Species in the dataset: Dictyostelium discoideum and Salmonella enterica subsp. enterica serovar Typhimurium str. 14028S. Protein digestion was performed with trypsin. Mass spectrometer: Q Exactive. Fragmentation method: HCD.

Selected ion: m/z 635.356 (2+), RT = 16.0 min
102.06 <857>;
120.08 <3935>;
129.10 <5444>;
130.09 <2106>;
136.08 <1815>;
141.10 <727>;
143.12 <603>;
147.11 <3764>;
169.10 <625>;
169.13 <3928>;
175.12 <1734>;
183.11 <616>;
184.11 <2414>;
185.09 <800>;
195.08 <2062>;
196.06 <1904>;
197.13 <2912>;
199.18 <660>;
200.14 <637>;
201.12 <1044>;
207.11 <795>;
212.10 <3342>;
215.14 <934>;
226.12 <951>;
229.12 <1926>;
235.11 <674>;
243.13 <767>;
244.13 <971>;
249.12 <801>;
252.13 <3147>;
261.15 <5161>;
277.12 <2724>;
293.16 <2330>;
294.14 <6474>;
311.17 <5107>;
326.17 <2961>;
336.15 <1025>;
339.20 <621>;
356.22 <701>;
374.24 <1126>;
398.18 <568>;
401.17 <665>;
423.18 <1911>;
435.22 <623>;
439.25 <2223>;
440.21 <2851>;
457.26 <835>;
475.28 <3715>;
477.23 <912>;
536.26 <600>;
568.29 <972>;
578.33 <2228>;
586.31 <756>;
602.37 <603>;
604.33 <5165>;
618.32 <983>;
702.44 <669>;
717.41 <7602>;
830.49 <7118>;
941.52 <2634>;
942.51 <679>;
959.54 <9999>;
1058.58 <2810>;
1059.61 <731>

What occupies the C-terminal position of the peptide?
K (lysine).

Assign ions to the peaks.
147.11 is y1, 261.15 is y2, 374.24 is y3, 475.28 is y4, 604.33 is y5, 717.41 is y6, 830.49 is y7, 959.54 is y8, 578.33 is y10++, 212.10 is b2, 311.17 is b3, 440.21 is b4, 129.10 is y1-H2O, 130.09 is y1-NH3, 244.13 is y2-NH3, 941.52 is y8-H2O, 942.51 is y8-NH3, 195.08 is b2-NH3, 293.16 is b3-H2O, 294.14 is b3-NH3, 423.18 is b4-NH3, 536.26 is b5-NH3, 184.11 is a2, 169.13 is PV-CO internal, 197.13 is PV internal, 201.12 is VE-CO internal, 215.14 is TL internal, 229.12 is VE internal, 243.13 is EL internal, 326.17 is PVE internal, 439.25 is PVEL internal, 457.26 is LIET internal, 102.06 is imm E

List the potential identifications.
NPVELIETLNK
Confidence: secure
Other candidates: n/a